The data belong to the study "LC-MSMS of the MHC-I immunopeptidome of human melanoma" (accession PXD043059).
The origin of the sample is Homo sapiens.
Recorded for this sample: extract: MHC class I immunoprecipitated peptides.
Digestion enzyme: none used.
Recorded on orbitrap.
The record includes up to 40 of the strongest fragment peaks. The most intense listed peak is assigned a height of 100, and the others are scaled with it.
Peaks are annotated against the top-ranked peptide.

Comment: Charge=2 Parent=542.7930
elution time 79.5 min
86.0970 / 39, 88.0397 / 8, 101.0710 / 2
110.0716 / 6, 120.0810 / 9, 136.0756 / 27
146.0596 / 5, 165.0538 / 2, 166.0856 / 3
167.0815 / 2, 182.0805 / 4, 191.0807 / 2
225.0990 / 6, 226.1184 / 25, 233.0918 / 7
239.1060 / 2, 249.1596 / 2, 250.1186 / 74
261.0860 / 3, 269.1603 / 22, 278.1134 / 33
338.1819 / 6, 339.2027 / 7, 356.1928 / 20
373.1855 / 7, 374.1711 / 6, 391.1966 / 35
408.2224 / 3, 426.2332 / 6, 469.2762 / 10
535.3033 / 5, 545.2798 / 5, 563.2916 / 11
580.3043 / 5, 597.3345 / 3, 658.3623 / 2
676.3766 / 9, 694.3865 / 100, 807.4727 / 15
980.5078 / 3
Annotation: y2 +HL at 269.1603, y3 +S at 356.1928, y4 +I at 469.2762, y5 +Q at 597.3345, y6 +P at 694.3865, y7 +L at 807.4727, b2 +NY at 278.1134, b3 +L at 391.1966, y3-H2O at 338.1819, y5-NH3 at 580.3043, y6-H2O at 676.3766, b2-NH3 at 261.0860, b3-H2O at 373.1855, b3-NH3 at 374.1711, a2 at 250.1186, int(SH) at 225.0990, int(PQ) at 226.1184, int(LPQ) at 339.2027, int(PQIS) at 426.2332, int(PQISH) at 563.2916, L/I immonium at 86.0970, Q immonium at 101.0710, H immonium at 110.0716, Y immonium at 136.0756
Call: NYLPQISHL
Conf.: firm, 99%
Not ruled out: none
Elemental formula: C50H77N13O14 | Monoisotopic mass: 1083.5713 Da | Error: +0.1 ppm | Intensity explained: 88% | Cleavages seen: 6 of 8 | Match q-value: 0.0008 | Neutral mass: 1083.571 Da | Order taken from the database: N1-Y2, H8-L9